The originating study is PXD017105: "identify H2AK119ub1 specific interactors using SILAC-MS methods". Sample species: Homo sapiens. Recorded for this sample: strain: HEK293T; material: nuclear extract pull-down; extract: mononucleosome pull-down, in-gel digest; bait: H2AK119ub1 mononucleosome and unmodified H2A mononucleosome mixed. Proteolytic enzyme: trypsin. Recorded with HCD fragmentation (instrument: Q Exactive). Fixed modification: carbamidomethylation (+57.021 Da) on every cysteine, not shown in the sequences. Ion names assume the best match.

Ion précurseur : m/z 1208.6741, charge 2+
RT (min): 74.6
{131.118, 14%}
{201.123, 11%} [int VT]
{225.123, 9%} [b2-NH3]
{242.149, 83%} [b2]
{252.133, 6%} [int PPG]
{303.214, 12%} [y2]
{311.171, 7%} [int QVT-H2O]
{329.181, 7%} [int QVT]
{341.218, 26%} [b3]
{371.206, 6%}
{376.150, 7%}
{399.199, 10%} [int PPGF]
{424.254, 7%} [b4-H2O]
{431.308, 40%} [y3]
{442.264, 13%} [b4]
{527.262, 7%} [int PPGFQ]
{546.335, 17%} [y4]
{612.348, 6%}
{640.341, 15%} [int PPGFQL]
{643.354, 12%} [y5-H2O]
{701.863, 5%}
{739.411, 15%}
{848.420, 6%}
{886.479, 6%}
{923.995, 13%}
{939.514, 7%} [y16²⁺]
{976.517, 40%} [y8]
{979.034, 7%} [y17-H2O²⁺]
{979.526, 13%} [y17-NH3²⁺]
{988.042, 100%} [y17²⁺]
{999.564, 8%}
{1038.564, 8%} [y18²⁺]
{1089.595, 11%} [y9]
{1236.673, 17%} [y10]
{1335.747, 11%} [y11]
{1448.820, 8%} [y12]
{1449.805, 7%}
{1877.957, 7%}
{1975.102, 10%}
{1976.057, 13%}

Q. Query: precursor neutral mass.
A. By the relation M = (m/z − 1.00728) × 2, M is 2415.334 Da.

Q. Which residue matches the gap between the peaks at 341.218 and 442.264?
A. A residue mass of 101.048, that of threonine (T), matches the observed gap of 101.046.

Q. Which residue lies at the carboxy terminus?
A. Lysine, K.

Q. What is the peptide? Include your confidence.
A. IQVTPPGFQLVFLPFADDKRK
Chance of being right: 99%

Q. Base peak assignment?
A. The annotation at m/z 988.042 is y17²⁺, which stands for the last 17 residues (PPGFQLVFLPFADDKRK), charge 2+.

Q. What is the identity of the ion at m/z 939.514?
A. The m/z 939.514 peak is y16²⁺, meaning the last 16 residues (PGFQLVFLPFADDKRK), charge 2+.